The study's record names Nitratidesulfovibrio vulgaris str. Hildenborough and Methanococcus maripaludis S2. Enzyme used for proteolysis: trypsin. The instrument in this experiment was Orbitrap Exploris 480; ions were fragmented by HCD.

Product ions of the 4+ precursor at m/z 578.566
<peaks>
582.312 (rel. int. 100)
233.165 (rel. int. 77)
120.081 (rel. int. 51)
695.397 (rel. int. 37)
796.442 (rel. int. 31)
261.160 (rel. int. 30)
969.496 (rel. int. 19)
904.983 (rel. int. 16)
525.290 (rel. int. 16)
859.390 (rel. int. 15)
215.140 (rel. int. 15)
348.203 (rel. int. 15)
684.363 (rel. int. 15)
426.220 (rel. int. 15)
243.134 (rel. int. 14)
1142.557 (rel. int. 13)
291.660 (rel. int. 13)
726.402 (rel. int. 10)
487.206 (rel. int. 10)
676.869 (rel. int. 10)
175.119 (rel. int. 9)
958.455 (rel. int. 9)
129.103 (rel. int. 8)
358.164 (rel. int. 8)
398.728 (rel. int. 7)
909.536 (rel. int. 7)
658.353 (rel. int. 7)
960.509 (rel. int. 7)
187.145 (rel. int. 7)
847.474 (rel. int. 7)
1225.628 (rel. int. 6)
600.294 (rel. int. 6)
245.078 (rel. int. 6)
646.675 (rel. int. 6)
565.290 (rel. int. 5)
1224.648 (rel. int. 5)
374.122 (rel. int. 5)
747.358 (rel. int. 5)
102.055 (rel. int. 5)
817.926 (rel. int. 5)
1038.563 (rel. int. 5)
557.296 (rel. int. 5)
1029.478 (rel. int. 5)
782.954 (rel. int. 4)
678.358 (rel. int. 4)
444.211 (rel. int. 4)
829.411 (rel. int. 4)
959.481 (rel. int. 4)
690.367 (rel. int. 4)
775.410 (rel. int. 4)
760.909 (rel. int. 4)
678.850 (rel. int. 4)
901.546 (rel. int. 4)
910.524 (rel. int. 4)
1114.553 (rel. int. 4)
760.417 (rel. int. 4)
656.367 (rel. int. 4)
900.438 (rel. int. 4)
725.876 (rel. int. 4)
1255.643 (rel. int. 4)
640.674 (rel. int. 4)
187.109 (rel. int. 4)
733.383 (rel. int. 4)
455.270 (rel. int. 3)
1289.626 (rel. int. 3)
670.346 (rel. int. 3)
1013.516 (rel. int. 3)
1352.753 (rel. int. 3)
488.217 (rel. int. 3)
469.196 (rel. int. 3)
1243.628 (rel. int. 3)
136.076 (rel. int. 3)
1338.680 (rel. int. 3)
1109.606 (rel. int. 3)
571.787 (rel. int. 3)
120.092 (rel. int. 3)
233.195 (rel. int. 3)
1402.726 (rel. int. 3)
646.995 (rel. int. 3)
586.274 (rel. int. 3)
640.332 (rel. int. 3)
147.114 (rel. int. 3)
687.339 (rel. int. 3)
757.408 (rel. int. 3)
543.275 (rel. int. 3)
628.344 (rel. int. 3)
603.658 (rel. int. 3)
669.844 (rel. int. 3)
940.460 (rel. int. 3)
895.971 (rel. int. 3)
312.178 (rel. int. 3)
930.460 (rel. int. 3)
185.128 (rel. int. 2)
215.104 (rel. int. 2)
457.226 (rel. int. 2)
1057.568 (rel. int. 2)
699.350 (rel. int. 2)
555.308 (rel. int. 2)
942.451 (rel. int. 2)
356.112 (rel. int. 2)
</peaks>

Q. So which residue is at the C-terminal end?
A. The residue is arginine (R).

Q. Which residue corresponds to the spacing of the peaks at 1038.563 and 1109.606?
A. Gap of 71.043 observed, consistent with residue mass 71.037 for alanine (A).

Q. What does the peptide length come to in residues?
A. Residue count: 20.

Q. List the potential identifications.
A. LFIEDEIVKDAELTIGVNHR (0.99)

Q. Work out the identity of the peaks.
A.
mz,ion
102.055,Imm-E
120.081,Imm-F
175.119,y1
187.145,internal LT-CO
215.140,internal LT
233.165,a2
243.134,internal IE
245.078,internal ED
261.160,b2
291.660,y5^2
312.178,y2
348.203,y6^2
356.112,internal EDE-H2O
358.164,internal IED
374.122,internal EDE
398.728,y7^2
426.220,y3
444.211,internal KDAE
455.270,y8^2
487.206,internal IEDE
525.290,y4
555.308,y10^2
565.290,y5-NH3
582.312,y5
600.294,b5-H2O
603.658,y16^3
628.344,b11-H2O^2
646.675,y17^3
676.869,y12^2
678.358,y6-NH3
684.363,y18^3
695.397,y6
726.402,y13^2
733.383,y19^3
747.358,b6
782.954,y14^2
796.442,y7
847.474,y15^2
895.971,y16-H2O^2
904.983,y16^2
909.536,y8
960.509,y17-H2O^2
969.496,y17^2
1038.563,y9
1109.606,y10
1224.648,y11
1255.643,b11-H2O
1352.753,y12
1402.726,b12

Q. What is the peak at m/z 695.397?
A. Peak at m/z 695.397, assigned y6: the last 6 residues (IGVNHR), charge 1+.

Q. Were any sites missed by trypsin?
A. 1: after K9.